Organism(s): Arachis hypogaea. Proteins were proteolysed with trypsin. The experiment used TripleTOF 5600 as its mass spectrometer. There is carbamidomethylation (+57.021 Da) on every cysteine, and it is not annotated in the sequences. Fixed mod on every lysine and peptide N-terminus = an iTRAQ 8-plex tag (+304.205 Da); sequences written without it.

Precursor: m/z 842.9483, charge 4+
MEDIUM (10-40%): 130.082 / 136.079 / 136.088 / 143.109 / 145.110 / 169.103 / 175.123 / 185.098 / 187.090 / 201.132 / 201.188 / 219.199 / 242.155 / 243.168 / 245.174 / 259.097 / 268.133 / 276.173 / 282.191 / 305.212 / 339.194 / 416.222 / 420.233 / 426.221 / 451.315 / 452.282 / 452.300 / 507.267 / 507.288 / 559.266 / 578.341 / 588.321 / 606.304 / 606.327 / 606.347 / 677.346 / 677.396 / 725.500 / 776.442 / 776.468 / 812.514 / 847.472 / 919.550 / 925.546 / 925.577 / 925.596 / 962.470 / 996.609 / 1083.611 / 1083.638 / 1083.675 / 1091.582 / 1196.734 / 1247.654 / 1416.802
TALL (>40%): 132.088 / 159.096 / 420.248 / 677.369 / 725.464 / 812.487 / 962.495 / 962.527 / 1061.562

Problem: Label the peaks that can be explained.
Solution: 305.212: whole tag, 420.233: b1, 452.282: internal PLQL, 507.267: b2, 578.341: a3, 588.321: b3-18, 606.347: b3, 677.369: b4, 725.464: y6, 776.442: b5, 812.487: y7, 847.472: b6, 925.577: y8, 962.495: b7, 996.609: y9, 1061.562: b8, 1083.638: y10, 1196.734: y11, 1247.654: b9, 1416.802: y13

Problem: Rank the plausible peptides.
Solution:
1) DSVAVADVWPSTSAFDGYLSALSPLQLVR (99%)

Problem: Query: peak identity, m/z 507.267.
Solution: At m/z 507.267: b2, corresponding to the first 2 residues (DS), charge 1+.

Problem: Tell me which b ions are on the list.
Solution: b1, b2, b3, b4, b5, b6, b7, b8 and b9.

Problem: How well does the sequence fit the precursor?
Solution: The theoretical m/z is 842.9474, which gives an error of +1.0 ppm.

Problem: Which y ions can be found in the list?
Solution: y6, y7, y8, y9, y10, y11 and y13.